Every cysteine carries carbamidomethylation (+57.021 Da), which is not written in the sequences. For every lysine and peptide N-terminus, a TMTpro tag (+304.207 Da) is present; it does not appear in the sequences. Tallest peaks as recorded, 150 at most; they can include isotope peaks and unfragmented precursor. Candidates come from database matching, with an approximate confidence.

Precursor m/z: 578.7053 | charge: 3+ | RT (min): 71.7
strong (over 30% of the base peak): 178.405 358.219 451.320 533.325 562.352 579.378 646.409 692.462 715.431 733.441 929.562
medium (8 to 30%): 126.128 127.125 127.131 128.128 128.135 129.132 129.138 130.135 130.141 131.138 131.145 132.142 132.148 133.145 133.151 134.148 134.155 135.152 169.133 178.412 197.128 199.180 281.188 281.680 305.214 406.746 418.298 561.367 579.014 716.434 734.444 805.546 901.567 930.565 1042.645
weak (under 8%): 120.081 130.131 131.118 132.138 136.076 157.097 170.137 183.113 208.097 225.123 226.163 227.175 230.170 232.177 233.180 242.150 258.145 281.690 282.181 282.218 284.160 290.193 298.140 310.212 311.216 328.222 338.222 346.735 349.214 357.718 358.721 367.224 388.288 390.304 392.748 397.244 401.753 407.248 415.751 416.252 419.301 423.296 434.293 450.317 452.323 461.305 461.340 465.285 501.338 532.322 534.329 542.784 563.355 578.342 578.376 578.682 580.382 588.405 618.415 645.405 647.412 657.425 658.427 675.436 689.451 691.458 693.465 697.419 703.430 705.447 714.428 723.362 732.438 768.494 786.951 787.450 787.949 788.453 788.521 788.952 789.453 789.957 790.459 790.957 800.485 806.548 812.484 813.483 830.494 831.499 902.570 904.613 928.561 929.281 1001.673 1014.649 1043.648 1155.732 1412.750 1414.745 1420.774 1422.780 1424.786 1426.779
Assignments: [(126.128, "reporter ion"), (127.125, "reporter ion"), (127.131, "reporter ion"), (128.128, "reporter ion"), (128.135, "reporter ion"), (129.132, "reporter ion"), (129.138, "reporter ion"), (130.131, "reporter ion"), (130.135, "reporter ion"), (130.141, "reporter ion"), (131.138, "reporter ion"), (131.145, "reporter ion"), (132.138, "reporter ion"), (132.142, "reporter ion"), (132.148, "reporter ion"), (133.145, "reporter ion"), (133.151, "reporter ion"), (134.148, "reporter ion"), (134.155, "reporter ion"), (135.152, "reporter ion"), (169.133, "int. PV-CO"), (170.137, "int. PV-CO isotope"), (197.128, "int. PV"), (199.180, "int. LL-CO"), (226.163, "y1 2+"), (227.175, "int. LL"), (242.150, "int. LQ"), (281.680, "y2-NH3 2+"), (282.181, "y2-NH3 2+ isotope"), (284.160, "int. SPV"), (290.193, "y2 2+"), (305.214, "cleaved tag"), (310.212, "int. PVL"), (311.216, "int. PVL isotope"), (338.222, "y3-NH3 2+"), (346.735, "y3 2+"), (390.304, "a1"), (397.244, "int. ISPV"), (418.298, "b1"), (419.301, "b1 isotope"), (423.296, "int. PVLL"), (434.293, "y1-NH3"), (451.320, "y1"), (452.323, "y1 isotope"), (501.338, "y6 2+"), (533.325, "b2"), (534.329, "b2 isotope"), (561.367, "y2-H2O"), (562.352, "y2-NH3"), (563.355, "y2-NH3 isotope"), (618.415, "a3"), (646.409, "b3"), (647.412, "b3 isotope"), (675.436, "y3-NH3"), (692.462, "y3"), (693.465, "y3 isotope"), (705.447, "a4"), (715.431, "b4-H2O"), (716.434, "b4-H2O isotope"), (733.441, "b4"), (734.444, "b4 isotope"), (788.521, "y4-NH3"), (805.546, "y4"), (806.548, "y4 isotope"), (812.484, "b5-H2O"), (813.483, "b5-H2O isotope"), (830.494, "b5"), (831.499, "b5 isotope"), (901.567, "a6"), (902.570, "a6 isotope"), (904.613, "y5"), (929.562, "b6"), (930.565, "b6 isotope"), (1001.673, "y6"), (1014.649, "a7"), (1042.645, "b7"), (1043.648, "b7 isotope"), (1155.732, "b8")]
Rank 1: IDISPVLLQK
Estimated confidence: high, 99%
Alternative assignments: none in contention
Error: -0.4 ppm; Intensity explained: 75%; Cleavages seen: 9 of 9; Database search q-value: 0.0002

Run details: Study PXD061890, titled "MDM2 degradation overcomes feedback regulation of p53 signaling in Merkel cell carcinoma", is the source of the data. Source organism: Homo sapiens. For digestion, trypsin was used. Run on Orbitrap Fusion Lumos, fragmented with HCD.